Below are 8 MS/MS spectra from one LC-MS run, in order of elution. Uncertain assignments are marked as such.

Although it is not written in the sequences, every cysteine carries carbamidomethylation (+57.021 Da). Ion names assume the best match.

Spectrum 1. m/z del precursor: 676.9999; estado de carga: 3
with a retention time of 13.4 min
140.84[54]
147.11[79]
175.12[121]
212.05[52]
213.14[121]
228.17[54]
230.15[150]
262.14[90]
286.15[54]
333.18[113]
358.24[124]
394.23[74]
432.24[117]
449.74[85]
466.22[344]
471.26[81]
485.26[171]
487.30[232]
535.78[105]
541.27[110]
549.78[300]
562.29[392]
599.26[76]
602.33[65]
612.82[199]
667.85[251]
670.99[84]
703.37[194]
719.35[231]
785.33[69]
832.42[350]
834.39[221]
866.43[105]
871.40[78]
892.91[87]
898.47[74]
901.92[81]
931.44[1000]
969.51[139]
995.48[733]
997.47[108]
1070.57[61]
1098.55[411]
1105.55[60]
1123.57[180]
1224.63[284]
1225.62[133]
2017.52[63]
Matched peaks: no ion series assigned
Interpretation: none found

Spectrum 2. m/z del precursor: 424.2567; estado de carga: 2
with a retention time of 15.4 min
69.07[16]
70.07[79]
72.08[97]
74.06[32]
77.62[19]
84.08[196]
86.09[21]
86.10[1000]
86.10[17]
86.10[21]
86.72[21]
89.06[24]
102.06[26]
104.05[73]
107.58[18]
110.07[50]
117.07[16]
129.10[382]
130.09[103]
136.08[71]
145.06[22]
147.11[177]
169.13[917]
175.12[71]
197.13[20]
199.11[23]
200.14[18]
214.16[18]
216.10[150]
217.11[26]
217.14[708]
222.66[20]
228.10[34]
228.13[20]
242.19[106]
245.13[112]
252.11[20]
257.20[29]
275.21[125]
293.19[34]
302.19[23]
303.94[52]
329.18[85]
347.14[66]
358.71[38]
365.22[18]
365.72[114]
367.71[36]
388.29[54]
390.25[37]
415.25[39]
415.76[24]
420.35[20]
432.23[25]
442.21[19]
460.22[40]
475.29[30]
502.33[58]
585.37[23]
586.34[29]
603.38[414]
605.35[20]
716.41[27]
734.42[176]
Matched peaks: no ion series assigned
Interpretation: none found

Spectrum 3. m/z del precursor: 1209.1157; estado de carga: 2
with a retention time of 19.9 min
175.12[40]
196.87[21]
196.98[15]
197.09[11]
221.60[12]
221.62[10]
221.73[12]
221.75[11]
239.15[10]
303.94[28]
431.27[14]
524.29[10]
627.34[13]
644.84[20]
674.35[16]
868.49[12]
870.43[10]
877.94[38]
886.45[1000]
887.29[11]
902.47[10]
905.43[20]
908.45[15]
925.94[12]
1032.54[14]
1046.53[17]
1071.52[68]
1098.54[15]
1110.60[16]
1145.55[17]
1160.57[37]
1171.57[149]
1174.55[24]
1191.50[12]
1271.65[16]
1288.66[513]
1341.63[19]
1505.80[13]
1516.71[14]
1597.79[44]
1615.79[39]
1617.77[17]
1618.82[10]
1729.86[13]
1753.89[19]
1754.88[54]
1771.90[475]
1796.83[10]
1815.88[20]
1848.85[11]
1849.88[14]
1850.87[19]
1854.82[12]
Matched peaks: no ion series assigned
Interpretation: unidentified

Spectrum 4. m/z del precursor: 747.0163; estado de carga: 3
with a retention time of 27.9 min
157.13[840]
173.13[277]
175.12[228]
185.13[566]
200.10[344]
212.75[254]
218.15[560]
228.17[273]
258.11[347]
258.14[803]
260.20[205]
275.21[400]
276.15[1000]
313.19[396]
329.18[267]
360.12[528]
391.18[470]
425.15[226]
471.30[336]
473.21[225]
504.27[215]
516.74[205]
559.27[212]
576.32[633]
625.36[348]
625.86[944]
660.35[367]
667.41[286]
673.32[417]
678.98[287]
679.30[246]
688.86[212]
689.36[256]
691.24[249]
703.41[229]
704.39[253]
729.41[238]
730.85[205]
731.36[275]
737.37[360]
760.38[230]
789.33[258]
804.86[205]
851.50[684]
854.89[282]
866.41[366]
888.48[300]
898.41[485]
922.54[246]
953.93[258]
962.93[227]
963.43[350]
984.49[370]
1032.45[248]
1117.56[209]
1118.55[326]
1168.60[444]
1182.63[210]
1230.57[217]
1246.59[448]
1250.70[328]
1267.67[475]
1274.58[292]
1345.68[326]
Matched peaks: no ion series assigned
Interpretation: no peptide assigned
Seems to contain ions of: LAQESTM[Oxidation]DVENDKQQLDEK (3+), giving 185.13 b2, 276.15 y2, 313.19 b3, 391.18 y3, 504.27 y4, 760.38 y6, 888.48 y7, 1117.56 y9, 1246.59 y10

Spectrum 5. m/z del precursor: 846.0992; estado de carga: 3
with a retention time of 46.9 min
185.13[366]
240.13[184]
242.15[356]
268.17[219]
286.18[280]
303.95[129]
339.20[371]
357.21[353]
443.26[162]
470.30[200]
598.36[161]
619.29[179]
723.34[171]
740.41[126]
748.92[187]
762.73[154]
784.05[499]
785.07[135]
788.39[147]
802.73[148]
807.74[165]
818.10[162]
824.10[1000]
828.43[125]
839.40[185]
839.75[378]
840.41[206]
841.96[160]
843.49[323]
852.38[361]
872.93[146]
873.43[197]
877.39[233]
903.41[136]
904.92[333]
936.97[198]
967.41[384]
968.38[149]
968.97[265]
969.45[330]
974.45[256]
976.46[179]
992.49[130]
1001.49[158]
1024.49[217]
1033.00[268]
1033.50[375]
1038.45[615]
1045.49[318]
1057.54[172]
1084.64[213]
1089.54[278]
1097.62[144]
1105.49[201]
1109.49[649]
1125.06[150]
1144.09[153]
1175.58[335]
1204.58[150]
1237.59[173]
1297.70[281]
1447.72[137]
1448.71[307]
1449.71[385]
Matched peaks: no ion series assigned
Interpretation: unassigned

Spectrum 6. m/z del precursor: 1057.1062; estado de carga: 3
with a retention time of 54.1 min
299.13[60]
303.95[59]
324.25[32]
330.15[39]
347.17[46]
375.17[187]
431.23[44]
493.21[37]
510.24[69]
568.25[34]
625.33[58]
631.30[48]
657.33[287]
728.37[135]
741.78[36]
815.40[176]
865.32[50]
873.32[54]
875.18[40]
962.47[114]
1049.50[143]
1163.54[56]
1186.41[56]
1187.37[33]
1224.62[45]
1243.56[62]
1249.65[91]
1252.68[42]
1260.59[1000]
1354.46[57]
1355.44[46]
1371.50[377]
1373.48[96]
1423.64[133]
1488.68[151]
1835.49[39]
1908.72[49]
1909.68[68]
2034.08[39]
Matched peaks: no ion series assigned
Interpretation: not identified

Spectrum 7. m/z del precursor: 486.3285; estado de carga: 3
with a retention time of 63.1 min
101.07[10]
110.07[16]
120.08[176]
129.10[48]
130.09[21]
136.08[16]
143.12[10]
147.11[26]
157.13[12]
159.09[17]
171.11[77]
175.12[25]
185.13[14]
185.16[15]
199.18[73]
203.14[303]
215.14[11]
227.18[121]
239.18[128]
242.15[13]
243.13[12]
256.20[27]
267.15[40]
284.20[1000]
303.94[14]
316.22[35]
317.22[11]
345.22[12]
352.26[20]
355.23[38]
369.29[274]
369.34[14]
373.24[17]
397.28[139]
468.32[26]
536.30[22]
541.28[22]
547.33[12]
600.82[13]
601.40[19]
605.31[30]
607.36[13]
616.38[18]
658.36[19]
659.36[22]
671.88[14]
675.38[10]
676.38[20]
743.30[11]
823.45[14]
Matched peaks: no ion series assigned
Interpretation: not identified

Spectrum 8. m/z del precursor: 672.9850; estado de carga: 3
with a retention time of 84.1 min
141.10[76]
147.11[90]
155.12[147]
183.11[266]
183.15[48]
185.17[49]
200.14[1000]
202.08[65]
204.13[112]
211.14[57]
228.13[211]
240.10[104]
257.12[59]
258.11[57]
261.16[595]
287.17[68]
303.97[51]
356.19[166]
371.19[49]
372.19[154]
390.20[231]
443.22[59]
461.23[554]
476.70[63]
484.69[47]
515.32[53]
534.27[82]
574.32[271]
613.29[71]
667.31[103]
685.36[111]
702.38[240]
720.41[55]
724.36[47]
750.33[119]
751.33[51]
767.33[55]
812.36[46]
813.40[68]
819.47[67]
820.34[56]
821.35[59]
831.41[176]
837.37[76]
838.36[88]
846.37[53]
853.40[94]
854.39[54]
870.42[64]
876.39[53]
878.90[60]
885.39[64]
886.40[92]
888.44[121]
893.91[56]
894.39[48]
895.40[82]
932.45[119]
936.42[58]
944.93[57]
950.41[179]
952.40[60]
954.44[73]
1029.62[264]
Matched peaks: no ion series assigned
Interpretation: no confident match

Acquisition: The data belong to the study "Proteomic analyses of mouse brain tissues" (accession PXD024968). The origin of the sample is Mus musculus. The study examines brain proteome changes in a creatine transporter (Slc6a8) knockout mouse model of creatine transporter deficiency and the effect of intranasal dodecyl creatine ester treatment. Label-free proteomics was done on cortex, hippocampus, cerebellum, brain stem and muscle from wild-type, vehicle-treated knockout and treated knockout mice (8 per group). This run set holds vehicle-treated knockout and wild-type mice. Proteins were proteolysed with trypsin. Acquisition details: instrument Q Exactive HF, fragmentation HCD.